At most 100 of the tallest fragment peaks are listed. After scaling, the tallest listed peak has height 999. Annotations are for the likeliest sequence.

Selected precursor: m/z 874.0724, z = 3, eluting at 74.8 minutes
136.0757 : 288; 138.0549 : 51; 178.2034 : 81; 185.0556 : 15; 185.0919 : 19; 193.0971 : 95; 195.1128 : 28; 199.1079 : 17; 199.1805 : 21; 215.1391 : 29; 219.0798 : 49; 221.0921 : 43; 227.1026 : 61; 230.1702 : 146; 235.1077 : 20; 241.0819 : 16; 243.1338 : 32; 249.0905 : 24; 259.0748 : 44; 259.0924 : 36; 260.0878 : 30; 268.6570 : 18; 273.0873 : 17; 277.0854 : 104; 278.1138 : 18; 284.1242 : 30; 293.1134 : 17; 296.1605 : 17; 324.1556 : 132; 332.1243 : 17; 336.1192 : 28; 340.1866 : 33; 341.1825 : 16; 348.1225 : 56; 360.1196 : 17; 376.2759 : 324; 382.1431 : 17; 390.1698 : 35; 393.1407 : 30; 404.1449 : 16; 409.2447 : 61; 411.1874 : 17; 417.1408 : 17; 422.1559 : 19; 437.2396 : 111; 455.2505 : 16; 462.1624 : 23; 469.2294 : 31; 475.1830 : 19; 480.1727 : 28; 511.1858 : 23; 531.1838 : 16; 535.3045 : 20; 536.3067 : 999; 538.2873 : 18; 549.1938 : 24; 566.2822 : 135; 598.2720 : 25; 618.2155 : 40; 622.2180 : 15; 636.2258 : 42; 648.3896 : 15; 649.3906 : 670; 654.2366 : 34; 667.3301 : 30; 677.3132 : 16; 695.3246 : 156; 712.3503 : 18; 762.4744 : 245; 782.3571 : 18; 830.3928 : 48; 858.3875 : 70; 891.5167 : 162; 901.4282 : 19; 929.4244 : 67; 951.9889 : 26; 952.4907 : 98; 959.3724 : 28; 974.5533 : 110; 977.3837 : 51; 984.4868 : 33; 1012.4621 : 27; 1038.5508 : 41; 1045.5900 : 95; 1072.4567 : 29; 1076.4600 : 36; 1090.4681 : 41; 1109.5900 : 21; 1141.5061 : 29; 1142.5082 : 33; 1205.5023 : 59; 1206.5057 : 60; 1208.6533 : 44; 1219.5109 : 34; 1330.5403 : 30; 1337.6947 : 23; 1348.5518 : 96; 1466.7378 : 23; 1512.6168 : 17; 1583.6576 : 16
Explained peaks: y2 = 536.3067, y3 = 649.3906, y1 = 376.2759, immonium Y = 136.0757, y4 = 762.4744, y5 = 891.5167, int PPEIEE = 695.3246, cleaved tag = 230.1702, int PPEIE = 566.2822, int PPE = 324.1556, int PPEI = 437.2396, y6-64 = 974.5533, int M[Oxidation]E = 277.0854, b13 = 1348.5518, a2 = 193.0971, y7-64 = 1045.5900, int PE = 227.1026, int AM[Oxidation]E = 348.1225, b10 = 977.3837, int AM[Oxidation] = 219.0798, y8-64 = 1208.6533, int M[Oxidation]E-18 = 259.0748, b2 = 221.0921, b7-18 = 636.2258, y6 = 1038.5508, b11 = 1090.4681, int EE = 259.0924, int M[Oxidation]EL = 390.1698, b12 = 1219.5109, b7 = 654.2366, int PEI = 340.1866, int EI = 243.1338, int PEIE = 469.2294, b4 = 393.1407, b13-18 = 1330.5403, int GDS = 260.0878, int EI-28 = 215.1391, b11-18 = 1072.4567, b10-18 = 959.3724, b5 = 480.1727, int PP = 195.1128, int YGD = 336.1192, int PEIEE = 598.2720, int M[Oxidation]E-28 = 249.0905, b6-18 = 549.1938, b5-18 = 462.1624, y9-64 = 1337.6947, y10-64 = 1466.7378, int EYAM[Oxidation] = 511.1858, y7 = 1109.5900, int YA = 235.1077, int SP = 185.0919, int EEY = 422.1559, y2^2 = 268.6570, b3 = 278.1138, int EY = 293.1134, int SPPE = 411.1874, int PE-28 = 199.1079, int YAM[Oxidation] = 382.1431, int EE-18 = 241.0819, int EEY-18 = 404.1449
Candidate: GYGDSSSPPEIEEYAM[Oxidation]ELLC[Carbamidomethyl]K[TMT6plex]
Match confidence: 99%
PTMs: oxidation on M16, carbamidomethylation on C20 and a TMT 6/10/11-plex tag on K21 | Molecular formula: C110[13C]4H175N24[15N]O41S2 | Calculated monoisotopic mass: 2619.1923 Da | Precursor mass error: +1.2 ppm | Intensity explained: 81% | Bonds covered: 16 of 20 | Species: Mus musculus

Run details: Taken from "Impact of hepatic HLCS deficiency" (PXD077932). Material from Mus musculus was analysed. For digestion, trypsin was used. For these measurements the instrument was Orbitrap Fusion Lumos and fragmentation was done by HCD.